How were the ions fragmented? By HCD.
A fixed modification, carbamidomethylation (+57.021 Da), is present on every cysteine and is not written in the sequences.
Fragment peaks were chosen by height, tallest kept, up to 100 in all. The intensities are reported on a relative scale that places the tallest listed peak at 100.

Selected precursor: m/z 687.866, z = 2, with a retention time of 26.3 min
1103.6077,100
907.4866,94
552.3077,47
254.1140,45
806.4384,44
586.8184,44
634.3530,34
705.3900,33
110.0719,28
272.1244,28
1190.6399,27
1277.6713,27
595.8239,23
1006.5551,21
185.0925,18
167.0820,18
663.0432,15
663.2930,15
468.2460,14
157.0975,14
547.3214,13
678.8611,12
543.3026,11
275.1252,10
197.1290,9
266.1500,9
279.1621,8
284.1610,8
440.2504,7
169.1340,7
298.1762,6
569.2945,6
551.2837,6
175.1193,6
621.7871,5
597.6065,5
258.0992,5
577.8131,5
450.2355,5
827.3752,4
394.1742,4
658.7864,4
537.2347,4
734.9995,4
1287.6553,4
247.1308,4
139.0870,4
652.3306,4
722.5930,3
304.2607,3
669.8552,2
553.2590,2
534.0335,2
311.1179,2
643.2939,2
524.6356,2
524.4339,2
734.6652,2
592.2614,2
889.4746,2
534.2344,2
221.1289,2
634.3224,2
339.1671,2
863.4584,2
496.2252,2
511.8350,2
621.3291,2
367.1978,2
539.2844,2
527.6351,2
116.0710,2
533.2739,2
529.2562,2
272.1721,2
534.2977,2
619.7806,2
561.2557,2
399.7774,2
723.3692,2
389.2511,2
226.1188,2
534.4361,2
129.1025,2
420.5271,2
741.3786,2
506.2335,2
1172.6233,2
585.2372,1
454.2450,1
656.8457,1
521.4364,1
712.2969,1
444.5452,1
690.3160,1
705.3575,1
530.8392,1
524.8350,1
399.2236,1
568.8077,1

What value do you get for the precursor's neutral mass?
1373.717 Da [(m/z − 1.00728) × 2].

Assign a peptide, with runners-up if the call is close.
PSSPVTTASGTTLR
Match probability: 99%

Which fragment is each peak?
a2 157.0975
b2-H2O 167.0820
internal PV-CO 169.1340
y1 175.1193
b2 185.0925
internal PV 197.1290
b3-H2O 254.1140
internal SPV-H2O 266.1500
b3 272.1244
internal SPV 284.1610
internal PVT 298.1762
y3 389.2511
internal PVTT 399.2236
a5 440.2504
b5-H2O 450.2355
y9^2 454.2450
b5 468.2460
y11-H2O^2 543.3026
y5 547.3214
b6-H2O 551.2837
y11^2 552.3077
b6 569.2945
y12-H2O^2 586.8184
y12^2 595.8239
y6 634.3530
b7-H2O 652.3306
precursor-H2O^2 678.8611
y7 705.3900
b8-H2O 723.3692
b8 741.3786
y8 806.4384
y9-H2O 889.4746
y9 907.4866
y10 1006.5551
y11 1103.6077
y12-H2O 1172.6233
y12 1190.6399
y13 1277.6713

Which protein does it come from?
Chromodomain-helicase-DNA-binding protein 8 (CHD8, Q9HCK8), residues 2517 to 2530.

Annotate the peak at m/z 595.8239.
m/z: 595.8239 | Ion: y12^2 | Description: the last 12 residues (SPVTTASGTTLR), charge 2+

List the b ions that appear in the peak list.
b2, b3, b5, b6 and b8.

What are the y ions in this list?
y1, y3, y5, y6, y7, y8, y9, y10, y11, y12 and y13.